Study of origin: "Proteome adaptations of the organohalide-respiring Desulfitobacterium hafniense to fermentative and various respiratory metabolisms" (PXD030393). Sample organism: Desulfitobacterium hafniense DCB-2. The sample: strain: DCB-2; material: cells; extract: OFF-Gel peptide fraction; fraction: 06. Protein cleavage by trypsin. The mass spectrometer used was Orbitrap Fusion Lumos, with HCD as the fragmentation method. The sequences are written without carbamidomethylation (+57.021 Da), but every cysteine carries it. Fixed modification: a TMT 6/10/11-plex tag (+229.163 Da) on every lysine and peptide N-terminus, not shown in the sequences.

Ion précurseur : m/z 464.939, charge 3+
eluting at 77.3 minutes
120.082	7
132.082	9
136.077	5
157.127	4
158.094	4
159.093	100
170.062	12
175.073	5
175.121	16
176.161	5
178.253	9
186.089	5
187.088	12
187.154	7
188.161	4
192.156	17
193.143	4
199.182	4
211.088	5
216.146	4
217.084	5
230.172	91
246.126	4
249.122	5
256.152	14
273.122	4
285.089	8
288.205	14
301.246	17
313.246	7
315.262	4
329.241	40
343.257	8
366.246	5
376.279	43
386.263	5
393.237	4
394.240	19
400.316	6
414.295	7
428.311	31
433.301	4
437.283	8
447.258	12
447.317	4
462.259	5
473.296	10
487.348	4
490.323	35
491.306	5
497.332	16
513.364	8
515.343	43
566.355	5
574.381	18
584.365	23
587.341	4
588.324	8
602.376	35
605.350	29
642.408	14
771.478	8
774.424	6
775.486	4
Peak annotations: 159.093 -> imm W, 175.073 -> SS internal, 230.172 -> whole tag, 301.246 -> a1, 329.241 -> b1, 376.279 -> y1, 400.316 -> a2, 428.311 -> b2, 473.296 -> y2-NH3, 487.348 -> a3, 490.323 -> y2, 497.332 -> b3-H2O, 515.343 -> b3, 574.381 -> a4, 584.365 -> b4-H2O, 587.341 -> y3-H2O, 588.324 -> y3-NH3, 602.376 -> b4, 605.350 -> y3
ID: VVSSWDNK
How sure: almost certain, 99%
Other candidates: -
Mods: only the fixed ones
Calculated monoisotopic mass: 1391.7815 Da
Explained intensity: 63%
Bond coverage: 7 of 7
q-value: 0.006
Source protein: 60 kDa chaperonin (Dhaf_0740, B8FW18)
Protein's organism: Desulfitobacterium hafniense
Neutral mass: 1391.795 Da
Order not fixed by the main ion series: none